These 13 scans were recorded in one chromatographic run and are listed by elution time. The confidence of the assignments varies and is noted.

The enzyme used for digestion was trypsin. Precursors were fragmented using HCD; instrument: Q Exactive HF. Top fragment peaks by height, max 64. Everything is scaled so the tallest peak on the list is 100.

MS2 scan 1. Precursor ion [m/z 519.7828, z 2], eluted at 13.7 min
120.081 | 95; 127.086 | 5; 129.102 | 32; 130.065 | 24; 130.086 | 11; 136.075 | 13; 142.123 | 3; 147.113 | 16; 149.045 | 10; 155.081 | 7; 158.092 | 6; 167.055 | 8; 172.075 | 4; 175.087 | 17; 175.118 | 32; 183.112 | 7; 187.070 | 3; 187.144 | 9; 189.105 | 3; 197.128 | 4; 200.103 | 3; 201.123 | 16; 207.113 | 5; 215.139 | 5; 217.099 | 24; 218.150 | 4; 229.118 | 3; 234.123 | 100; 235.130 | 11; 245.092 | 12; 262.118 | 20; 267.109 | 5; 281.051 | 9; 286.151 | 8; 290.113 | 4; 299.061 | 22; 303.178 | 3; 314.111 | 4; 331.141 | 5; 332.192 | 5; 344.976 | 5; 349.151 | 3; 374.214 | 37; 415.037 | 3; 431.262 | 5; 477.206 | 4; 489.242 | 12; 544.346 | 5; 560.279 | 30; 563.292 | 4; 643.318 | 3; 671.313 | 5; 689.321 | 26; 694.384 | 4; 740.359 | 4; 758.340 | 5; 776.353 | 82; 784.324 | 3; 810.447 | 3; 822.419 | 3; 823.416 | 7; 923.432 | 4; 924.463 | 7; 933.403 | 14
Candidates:
1. EVEHLVNAK 0.90
PTMs: none
Molecular formula: C45H75N13O15
Marked peaks: 129.102 = y1-H2O+, 130.086 = y1-NH3+, 147.113 = y1+, 201.123 = a2+, 218.150 = y2+, 229.118 = b2+, 332.192 = y3+, 431.262 = y4+, 477.206 = b4-H2O+, 544.346 = y5+, 810.447 = y7+
Probable co-eluting peptide: NFSEADAQR (2+, m/z 519.24): 175.118 = y1+, 262.118 = b2+, 303.178 = y2+, 349.151 = b3+, 374.214 = y3+, 489.242 = y4+, 560.279 = y5+, 689.321 = y6+, 776.353 = y7+

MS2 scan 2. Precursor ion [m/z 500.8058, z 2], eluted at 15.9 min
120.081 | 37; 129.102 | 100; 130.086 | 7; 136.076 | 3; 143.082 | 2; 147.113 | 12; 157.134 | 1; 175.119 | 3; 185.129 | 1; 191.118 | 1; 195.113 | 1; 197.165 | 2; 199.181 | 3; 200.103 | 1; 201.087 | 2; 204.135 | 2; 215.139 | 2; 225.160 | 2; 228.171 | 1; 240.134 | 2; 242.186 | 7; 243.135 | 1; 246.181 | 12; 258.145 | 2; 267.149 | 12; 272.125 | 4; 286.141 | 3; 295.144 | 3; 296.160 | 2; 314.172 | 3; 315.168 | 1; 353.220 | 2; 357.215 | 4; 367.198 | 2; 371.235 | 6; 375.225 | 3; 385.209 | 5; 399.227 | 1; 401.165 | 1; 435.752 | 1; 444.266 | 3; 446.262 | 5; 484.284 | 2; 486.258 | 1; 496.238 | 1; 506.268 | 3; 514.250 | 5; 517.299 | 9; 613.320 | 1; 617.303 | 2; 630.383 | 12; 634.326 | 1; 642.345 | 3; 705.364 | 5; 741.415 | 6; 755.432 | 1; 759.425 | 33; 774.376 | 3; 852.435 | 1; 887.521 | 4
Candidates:
1. LKEIAAEVK 0.99
PTMs: none
Molecular formula: C45H81N11O14
Marked peaks: 129.102 = y1-H2O+, 130.086 = y1-NH3+, 147.113 = y1+, 225.160 = b2-NH3+, 228.171 = y2-H2O+, 242.186 = b2+, 246.181 = y2+, 272.125 = AAE internal, 296.160 = EIA-H2O internal, 314.172 = EIA internal, 353.220 = b3-H2O+, 357.215 = y3-H2O+, 375.225 = y3+, 385.209 = EIAA internal, 435.752 = y8-NH3++, 444.266 = y8++, 446.262 = y4+, 517.299 = y5+, 630.383 = y6+, 741.415 = y7-H2O+, 755.432 = b7+, 759.425 = y7+, 887.521 = y8+

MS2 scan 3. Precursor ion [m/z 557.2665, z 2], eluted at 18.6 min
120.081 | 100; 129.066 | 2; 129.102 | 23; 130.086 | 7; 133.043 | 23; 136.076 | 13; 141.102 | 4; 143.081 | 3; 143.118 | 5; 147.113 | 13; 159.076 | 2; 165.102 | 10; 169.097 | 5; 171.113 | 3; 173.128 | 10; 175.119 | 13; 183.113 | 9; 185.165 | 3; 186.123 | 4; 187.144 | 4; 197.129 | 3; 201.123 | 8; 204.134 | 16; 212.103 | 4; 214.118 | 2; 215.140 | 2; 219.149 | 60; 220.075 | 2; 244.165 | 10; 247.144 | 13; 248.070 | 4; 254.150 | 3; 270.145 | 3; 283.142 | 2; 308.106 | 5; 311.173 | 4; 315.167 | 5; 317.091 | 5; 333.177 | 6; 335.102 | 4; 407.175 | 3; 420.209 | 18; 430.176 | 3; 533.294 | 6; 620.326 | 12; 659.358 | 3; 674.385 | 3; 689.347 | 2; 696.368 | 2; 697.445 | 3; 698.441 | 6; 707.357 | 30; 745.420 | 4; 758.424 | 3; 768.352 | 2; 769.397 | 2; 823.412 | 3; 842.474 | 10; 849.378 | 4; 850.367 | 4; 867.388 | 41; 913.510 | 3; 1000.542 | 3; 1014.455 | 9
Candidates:
1. VFC(cam)SSLSEGK 0.99
PTMs: carbamidomethylation on C3
Molecular formula: C47H76N12O17S
Marked peaks: 120.081 = immonium F, 129.102 = y1-H2O+, 130.086 = y1-NH3+, 133.043 = immonium C(cam), 147.113 = y1+, 173.128 = SL-CO internal, 183.113 = SL-H2O internal, 186.123 = y2-H2O+, 201.123 = SL internal, 204.134 = y2+, 219.149 = a2+, 220.075 = C(cam)S-CO internal, 247.144 = b2+, 248.070 = C(cam)S internal, 308.106 = FC(cam) internal, 315.167 = y3-H2O+, 317.091 = C(cam)SS-H2O internal, 333.177 = y3+, 335.102 = C(cam)SS internal, 407.175 = b3+, 420.209 = y4+, 533.294 = y5+, 620.326 = y6+, 689.347 = y7-H2O+, 707.357 = y7+, 849.378 = y8-H2O+, 850.367 = y8-NH3+, 867.388 = y8+, 1014.455 = y9+

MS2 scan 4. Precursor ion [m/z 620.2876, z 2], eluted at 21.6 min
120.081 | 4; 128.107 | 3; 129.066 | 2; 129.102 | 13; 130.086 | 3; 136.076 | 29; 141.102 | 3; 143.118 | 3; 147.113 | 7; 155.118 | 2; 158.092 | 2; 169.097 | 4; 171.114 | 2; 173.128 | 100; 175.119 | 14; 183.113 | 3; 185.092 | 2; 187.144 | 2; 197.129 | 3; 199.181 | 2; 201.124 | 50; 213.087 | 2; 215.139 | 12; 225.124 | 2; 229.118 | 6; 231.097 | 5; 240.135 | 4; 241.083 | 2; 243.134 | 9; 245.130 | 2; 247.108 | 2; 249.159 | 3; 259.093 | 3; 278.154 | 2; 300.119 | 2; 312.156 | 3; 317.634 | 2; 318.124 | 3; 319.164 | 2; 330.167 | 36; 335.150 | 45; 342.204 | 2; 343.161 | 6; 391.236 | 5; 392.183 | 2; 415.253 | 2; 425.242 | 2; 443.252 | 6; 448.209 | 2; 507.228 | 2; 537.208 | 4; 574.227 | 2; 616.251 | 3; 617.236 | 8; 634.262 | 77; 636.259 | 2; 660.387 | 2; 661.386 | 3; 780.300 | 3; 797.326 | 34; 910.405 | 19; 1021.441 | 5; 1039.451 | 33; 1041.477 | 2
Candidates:
1. TVELYPSDC(cam)R 0.99
PTMs: carbamidomethylation on C9
Molecular formula: C52H82N14O19S
Marked peaks: 136.076 = immonium Y, 158.092 = y1-NH3+, 173.128 = a2+, 175.119 = y1+, 183.113 = b2-H2O+, 185.092 = PS internal, 201.124 = b2+, 215.139 = EL-CO internal, 225.124 = EL-H2O internal, 229.118 = VE internal, 243.134 = EL internal, 300.119 = PSD internal, 312.156 = b3-H2O+, 317.634 = y5++, 318.124 = y2-NH3+, 330.167 = b3+, 335.150 = y2+, 342.204 = VEL internal, 415.253 = a4+, 425.242 = b4-H2O+, 443.252 = b4+, 537.208 = y4+, 616.251 = y5-H2O+, 617.236 = y5-NH3+, 634.262 = y5+, 780.300 = y6-NH3+, 797.326 = y6+, 910.405 = y7+, 1021.441 = y8-H2O+, 1039.451 = y8+

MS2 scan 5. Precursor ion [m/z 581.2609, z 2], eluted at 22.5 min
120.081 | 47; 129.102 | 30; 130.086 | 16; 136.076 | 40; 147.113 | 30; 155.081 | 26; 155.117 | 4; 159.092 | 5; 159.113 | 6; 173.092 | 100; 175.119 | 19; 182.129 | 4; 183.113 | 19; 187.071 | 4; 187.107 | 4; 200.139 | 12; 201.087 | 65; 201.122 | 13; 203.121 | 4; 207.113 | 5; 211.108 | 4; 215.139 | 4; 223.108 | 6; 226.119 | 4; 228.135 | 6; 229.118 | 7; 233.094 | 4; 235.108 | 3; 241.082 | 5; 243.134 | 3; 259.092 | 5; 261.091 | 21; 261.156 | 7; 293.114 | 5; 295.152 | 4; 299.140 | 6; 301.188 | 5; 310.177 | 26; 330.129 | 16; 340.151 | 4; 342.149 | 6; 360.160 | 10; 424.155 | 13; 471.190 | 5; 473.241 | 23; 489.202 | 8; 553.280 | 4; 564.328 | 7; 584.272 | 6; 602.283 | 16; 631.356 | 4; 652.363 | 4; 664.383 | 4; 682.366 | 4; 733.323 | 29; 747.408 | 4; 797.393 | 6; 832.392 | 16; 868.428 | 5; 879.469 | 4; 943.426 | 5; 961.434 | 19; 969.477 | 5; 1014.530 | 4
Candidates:
1. AEEVMEYYK 0.99
PTMs: none
Molecular formula: C52H76N10O18S
Marked peaks: 129.102 = y1-H2O+, 130.086 = y1-NH3+, 136.076 = immonium Y, 147.113 = y1+, 173.092 = a2+, 201.087 = b2+, 201.122 = EV-CO internal, 211.108 = EV-H2O internal, 229.118 = EV internal, 233.094 = ME-CO internal, 241.082 = EE-H2O internal, 259.092 = EE internal, 261.091 = ME internal, 293.114 = EY internal, 310.177 = y2+, 330.129 = b3+, 342.149 = EVM-H2O internal, 360.160 = EVM internal, 424.155 = MEY internal, 473.241 = y3+, 489.202 = EEVM internal, 584.272 = y4-H2O+, 602.283 = y4+, 733.323 = y5+, 832.392 = y6+, 943.426 = y7-H2O+, 961.434 = y7+

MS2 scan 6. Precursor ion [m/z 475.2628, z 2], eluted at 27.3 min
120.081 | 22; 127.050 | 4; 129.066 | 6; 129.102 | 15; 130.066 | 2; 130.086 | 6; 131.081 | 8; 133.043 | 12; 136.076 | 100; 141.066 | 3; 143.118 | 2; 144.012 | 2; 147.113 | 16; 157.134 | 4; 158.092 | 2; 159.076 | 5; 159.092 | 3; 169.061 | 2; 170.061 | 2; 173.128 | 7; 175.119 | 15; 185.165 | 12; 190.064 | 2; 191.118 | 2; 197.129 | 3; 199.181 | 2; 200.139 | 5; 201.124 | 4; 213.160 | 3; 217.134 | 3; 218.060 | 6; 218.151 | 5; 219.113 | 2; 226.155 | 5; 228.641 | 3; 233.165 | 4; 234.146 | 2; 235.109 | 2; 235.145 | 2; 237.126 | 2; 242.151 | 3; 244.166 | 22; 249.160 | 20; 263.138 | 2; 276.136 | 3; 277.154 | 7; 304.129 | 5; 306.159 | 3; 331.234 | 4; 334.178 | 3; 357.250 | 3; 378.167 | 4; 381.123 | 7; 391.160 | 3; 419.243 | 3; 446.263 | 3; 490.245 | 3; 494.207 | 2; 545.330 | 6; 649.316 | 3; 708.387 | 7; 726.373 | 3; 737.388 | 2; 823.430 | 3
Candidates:
1. C(cam)GYIVLPK 0.99
PTMs: carbamidomethylation on C1
Molecular formula: C44H72N10O11S
Marked peaks: 129.102 = y1-H2O+, 130.086 = y1-NH3+, 133.043 = a1+, 136.076 = immonium Y, 147.113 = y1+, 185.165 = IV-CO internal, 190.064 = a2+, 213.160 = IV internal, 218.060 = b2+, 226.155 = y2-H2O+, 244.166 = y2+, 249.160 = YI-CO internal, 277.154 = YI internal, 334.178 = GYI internal, 357.250 = y3+, 381.123 = b3+, 494.207 = b4+

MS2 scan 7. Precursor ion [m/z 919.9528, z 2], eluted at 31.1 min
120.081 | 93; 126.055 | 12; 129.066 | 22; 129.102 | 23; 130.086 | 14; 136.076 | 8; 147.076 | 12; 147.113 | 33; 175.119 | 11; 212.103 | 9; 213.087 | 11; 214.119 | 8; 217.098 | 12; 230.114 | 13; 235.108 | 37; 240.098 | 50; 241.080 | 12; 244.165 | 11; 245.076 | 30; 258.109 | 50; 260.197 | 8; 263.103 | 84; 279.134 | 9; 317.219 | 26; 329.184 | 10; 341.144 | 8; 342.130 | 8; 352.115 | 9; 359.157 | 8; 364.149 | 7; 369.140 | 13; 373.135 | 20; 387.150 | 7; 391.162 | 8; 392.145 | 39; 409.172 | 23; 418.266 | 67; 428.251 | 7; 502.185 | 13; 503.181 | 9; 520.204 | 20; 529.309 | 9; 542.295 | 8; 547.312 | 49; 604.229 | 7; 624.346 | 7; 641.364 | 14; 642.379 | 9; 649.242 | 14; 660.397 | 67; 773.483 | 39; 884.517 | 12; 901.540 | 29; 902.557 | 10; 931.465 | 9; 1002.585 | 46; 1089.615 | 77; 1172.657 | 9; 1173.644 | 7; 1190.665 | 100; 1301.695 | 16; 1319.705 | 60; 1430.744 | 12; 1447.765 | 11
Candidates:
1. FDEQETSTQILETGIK 0.99
PTMs: none
Molecular formula: C79H127N19O31
Marked peaks: 120.081 = immonium F, 129.102 = y1-H2O+, 130.086 = y1-NH3+, 147.113 = y1+, 212.103 = TQ-H2O internal, 230.114 = TQ internal, 235.108 = a2+, 240.098 = EQ-H2O internal, 245.076 = DE internal, 258.109 = EQ internal, 260.197 = y2+, 263.103 = b2+, 317.219 = y3+, 341.144 = QET-H2O internal, 359.157 = QET internal, 364.149 = a3+, 369.140 = EQE-H2O internal, 373.135 = DEQ internal, 387.150 = EQE internal, 392.145 = b3+, 418.266 = y4+, 503.181 = b4-NH3+, 520.204 = b4+, 547.312 = y5+, 642.379 = y6-H2O+, 649.242 = b5+, 660.397 = y6+, 773.483 = y7+, 884.517 = y8-NH3+, 901.540 = y8+, 1002.585 = y9+, 1089.615 = y10+, 1172.657 = y11-H2O+, 1173.644 = y11-NH3+, 1190.665 = y11+, 1301.695 = y12-H2O+, 1319.705 = y12+, 1430.744 = y13-NH3+, 1447.765 = y13+

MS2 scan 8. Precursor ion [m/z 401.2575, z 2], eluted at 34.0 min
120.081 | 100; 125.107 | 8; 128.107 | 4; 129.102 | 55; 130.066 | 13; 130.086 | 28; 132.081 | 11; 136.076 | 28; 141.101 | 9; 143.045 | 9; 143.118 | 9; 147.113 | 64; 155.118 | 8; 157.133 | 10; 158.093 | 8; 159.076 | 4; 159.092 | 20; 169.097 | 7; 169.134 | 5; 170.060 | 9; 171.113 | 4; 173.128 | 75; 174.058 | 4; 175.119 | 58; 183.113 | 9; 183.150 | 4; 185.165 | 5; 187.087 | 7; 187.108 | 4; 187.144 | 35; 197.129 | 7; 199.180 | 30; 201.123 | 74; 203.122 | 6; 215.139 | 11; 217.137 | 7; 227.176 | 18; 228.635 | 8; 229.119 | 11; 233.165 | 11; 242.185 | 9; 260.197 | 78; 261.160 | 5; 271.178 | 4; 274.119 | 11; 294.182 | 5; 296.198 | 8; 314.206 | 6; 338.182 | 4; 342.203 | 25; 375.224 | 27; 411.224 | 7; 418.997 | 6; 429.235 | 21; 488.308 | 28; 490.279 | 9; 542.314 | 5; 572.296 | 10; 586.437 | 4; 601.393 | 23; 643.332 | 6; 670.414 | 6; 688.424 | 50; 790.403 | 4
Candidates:
1. LSIIDIK 0.30
2. ISLLDIK 0.30
3. LSIIDLK 0.30
Marked peaks under the best match: 129.102 = y1-H2O+, 130.086 = y1-NH3+, 147.113 = y1+, 173.128 = a2+, 183.113 = b2-H2O+, 199.180 = II-CO internal, 201.123 = b2+, 227.176 = II internal, 229.119 = ID internal, 242.185 = y2-H2O+, 260.197 = y2+, 296.198 = b3-H2O+, 314.206 = b3+, 342.203 = IID internal, 375.224 = y3+, 429.235 = SIID internal, 488.308 = y4+, 542.314 = b5+, 601.393 = y5+, 670.414 = y6-H2O+, 688.424 = y6+

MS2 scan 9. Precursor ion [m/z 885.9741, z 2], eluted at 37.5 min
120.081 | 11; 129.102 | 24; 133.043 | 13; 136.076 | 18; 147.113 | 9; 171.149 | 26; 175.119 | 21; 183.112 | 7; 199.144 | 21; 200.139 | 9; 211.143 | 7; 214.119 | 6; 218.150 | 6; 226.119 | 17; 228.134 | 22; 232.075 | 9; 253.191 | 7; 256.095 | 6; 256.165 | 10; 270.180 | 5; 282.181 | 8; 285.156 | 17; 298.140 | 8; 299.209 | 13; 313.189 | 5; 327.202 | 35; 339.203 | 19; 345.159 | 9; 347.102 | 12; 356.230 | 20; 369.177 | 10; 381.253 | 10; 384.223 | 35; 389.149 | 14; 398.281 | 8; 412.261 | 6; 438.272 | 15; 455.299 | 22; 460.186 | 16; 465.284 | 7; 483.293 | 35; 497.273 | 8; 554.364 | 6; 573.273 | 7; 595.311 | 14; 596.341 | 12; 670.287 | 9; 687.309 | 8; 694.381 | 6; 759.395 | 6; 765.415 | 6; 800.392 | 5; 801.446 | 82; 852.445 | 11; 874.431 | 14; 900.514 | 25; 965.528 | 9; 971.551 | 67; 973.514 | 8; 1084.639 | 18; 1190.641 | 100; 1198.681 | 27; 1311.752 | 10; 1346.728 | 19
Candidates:
1. LDC(cam)ALNIAVPSSELIR 0.99
PTMs: carbamidomethylation on C3
Molecular formula: C76H131N21O25S
Marked peaks: 133.043 = immonium C(cam), 175.119 = y1+, 345.159 = C(cam)AL internal, 347.102 = DC(cam)A internal, 381.253 = IAVP internal, 389.149 = b3+, 460.186 = b4+, 573.273 = b5+, 670.287 = b6-NH3+, 687.309 = b6+, 800.392 = b7+, 801.446 = y7+, 900.514 = y8+, 971.551 = y9+, 1084.639 = y10+, 1198.681 = y11+, 1311.752 = y12+
Probable co-eluting peptide: VVAGVGVPQLSAVYDVAK (2+, m/z 886.50): 147.113 = y1+, 199.144 = b2+, 218.150 = y2+, 270.180 = b3+, 327.202 = b4+, 483.293 = b6+, 595.311 = y5+, 694.381 = y6+, 765.415 = y7+, 852.445 = y8+, 965.528 = y9+, 1190.641 = y11+, 1346.728 = y13+

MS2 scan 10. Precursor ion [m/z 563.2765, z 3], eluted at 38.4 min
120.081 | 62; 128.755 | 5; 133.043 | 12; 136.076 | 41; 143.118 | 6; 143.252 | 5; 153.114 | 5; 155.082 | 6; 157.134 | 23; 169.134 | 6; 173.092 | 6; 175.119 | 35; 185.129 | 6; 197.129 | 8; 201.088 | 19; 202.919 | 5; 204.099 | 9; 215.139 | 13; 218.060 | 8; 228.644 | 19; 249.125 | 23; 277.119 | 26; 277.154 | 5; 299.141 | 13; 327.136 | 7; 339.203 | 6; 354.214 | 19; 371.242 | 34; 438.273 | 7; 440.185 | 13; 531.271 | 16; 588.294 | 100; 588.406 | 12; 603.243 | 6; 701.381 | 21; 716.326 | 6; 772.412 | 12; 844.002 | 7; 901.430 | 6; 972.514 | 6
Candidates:
1. FEYYLAEAIGC(cam)PVR 0.99
PTMs: carbamidomethylation on C11
Molecular formula: C78H114N18O22S
Marked peaks: 120.081 = immonium F, 133.043 = immonium C(cam), 136.076 = immonium Y, 157.134 = LA-CO internal, 169.134 = PV-CO internal, 173.092 = AE-CO internal, 175.119 = y1+, 185.129 = LA internal, 197.129 = PV internal, 201.088 = AE internal, 218.060 = GC(cam) internal, 249.125 = a2+, 277.119 = b2+, 277.154 = YL internal, 299.141 = YY-CO internal, 327.136 = YY internal, 354.214 = y3-NH3+, 371.242 = y3+, 440.185 = b3+, 531.271 = y4+, 588.294 = y5+, 603.243 = b4+, 701.381 = y6+, 716.326 = b5+, 772.412 = y7+

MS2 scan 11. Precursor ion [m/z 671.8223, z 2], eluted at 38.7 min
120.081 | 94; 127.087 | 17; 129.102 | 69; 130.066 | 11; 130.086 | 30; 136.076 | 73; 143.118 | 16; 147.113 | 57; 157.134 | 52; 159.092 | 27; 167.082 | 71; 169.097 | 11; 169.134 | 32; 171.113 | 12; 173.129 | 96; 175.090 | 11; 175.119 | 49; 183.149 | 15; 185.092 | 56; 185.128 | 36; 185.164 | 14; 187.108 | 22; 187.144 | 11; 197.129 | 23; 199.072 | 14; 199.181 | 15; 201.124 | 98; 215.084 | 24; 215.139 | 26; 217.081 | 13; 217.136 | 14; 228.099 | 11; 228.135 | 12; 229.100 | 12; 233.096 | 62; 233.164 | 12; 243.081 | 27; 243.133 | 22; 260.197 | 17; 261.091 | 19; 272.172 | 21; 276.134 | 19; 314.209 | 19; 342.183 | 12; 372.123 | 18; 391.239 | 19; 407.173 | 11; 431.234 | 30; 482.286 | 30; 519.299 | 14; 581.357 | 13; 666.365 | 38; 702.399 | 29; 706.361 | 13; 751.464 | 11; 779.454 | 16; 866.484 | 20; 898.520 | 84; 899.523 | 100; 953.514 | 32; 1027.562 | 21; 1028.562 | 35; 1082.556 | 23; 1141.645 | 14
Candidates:
1. EMESSLFQMIK 0.99
PTMs: none
Molecular formula: C58H95N13O19S2
Marked peaks: 120.081 = immonium F, 129.102 = y1-H2O+, 130.086 = y1-NH3+, 147.113 = y1+, 233.096 = a2+, 243.081 = b2-H2O+, 260.197 = y2+, 261.091 = b2+, 372.123 = b3-H2O+, 391.239 = y3+, 407.173 = FQM internal, 519.299 = y4+, 666.365 = y5+, 779.454 = y6+, 866.484 = y7+, 953.514 = y8+, 1082.556 = y9+

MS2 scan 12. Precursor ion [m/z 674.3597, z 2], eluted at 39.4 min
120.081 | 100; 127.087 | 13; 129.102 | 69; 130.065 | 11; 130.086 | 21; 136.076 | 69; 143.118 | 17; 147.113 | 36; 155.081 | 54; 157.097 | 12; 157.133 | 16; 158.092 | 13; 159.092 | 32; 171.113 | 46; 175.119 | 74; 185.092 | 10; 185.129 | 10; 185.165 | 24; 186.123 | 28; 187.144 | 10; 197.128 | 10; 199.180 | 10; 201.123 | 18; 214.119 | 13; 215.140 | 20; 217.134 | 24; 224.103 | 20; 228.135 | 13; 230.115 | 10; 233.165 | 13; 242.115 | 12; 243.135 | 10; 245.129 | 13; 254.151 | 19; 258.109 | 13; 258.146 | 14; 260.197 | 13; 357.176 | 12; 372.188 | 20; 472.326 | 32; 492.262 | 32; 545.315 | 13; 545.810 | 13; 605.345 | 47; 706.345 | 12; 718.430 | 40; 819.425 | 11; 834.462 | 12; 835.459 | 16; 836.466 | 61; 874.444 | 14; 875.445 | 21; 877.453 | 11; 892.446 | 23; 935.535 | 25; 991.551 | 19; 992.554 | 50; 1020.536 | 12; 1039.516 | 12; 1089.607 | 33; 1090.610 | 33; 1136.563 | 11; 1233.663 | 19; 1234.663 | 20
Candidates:
1. QEVQEIVDFLK 0.90
PTMs: none
Molecular formula: C61H98N14O20
Marked peaks: 120.081 = immonium F, 129.102 = y1-H2O+, 130.086 = y1-NH3+, 147.113 = y1+, 230.115 = a2+, 258.109 = b2+, 260.197 = y2+, 357.176 = b3+, 545.810 = y9++, 991.551 = y8+, 1090.610 = y9+

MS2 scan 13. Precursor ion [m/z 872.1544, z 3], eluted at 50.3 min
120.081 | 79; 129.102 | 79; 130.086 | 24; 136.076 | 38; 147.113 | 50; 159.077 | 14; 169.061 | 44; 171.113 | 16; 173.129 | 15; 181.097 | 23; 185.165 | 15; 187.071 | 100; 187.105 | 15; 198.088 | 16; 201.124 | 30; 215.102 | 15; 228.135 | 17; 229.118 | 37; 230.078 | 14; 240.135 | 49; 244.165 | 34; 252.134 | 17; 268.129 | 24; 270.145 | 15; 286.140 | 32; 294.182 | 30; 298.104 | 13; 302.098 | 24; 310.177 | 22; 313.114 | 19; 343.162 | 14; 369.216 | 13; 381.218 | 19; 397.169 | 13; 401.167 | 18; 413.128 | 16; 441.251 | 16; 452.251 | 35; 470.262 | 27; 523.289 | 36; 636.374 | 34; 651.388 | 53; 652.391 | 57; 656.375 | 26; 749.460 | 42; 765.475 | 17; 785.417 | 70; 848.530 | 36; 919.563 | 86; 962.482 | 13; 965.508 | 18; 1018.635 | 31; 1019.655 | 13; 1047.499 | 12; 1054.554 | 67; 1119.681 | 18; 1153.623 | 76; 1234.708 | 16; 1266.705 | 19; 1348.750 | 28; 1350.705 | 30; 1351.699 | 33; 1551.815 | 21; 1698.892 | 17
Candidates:
1. KNLSNVEPTAVINDTVAVLLAAAYK 0.99
PTMs: none
Molecular formula: C117H196N30O37
Marked peaks: 129.102 = y1-H2O+, 130.086 = y1-NH3+, 136.076 = immonium Y, 147.113 = y1+, 171.113 = AV internal, 173.129 = LS-CO internal, 201.124 = LS internal, 228.135 = NL internal, 229.118 = VE internal, 230.078 = ND internal, 252.134 = PTA-H2O internal, 270.145 = PTA internal, 310.177 = y2+, 343.162 = NVE internal, 369.216 = PTAV internal, 381.218 = y3+, 452.251 = y4+, 523.289 = y5+, 636.374 = y6+, 656.375 = b6+, 749.460 = y7+, 785.417 = b7+, 848.530 = y8+, 919.563 = y9+, 965.508 = b9-H2O+, 1018.635 = y10+, 1054.554 = b10+, 1119.681 = y11+, 1153.623 = b11+, 1234.708 = y12+, 1266.705 = b12+, 1348.750 = y13+